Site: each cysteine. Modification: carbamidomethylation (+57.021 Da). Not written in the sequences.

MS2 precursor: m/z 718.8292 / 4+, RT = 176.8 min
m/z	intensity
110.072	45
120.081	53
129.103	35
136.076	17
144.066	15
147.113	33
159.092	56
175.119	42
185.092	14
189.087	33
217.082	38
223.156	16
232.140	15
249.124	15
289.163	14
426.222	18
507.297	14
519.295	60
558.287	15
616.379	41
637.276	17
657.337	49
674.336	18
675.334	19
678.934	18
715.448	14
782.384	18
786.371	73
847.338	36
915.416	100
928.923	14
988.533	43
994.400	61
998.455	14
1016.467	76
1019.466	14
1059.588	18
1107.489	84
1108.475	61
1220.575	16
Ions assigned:
110.072 → immonium H
120.081 → immonium F
159.092 → immonium W
175.119 → y(1)
185.092 → internal-PS
189.087 → a(2)
217.082 → b(2)
249.124 → internal-FT
289.163 → y(2)
426.222 → y(3)
637.276 → internal-PSWEH
657.337 → b(6)
786.371 → b(7)
847.338 → y(6)
915.416 → b(8)
928.923 → y(14)^2
994.400 → y(7)
998.455 → b(9)-H2O
1016.467 → b(9)
1107.489 → y(8)
1108.475 → y(17)^2
1220.575 → y(9)
Hits:
- DTVRGQEETPSWEHILFTCCHNR | high
Mods: only the fixed ones
Mass error: +2.1 ppm
Bond coverage: 12 of 22
Source protein: 5'(3')-deoxyribonucleotidase, cytosolic type (NT5C, Q8TCD5)
Position in protein: 147-169
Measured neutral mass: 2871.288 Da

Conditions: Biological source: Homo sapiens. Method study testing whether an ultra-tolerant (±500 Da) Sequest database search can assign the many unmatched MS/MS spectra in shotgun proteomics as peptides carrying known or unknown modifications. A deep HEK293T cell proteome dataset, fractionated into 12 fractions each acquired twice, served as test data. Protease for the digest: trypsin. Fragmentation was carried out by HCD.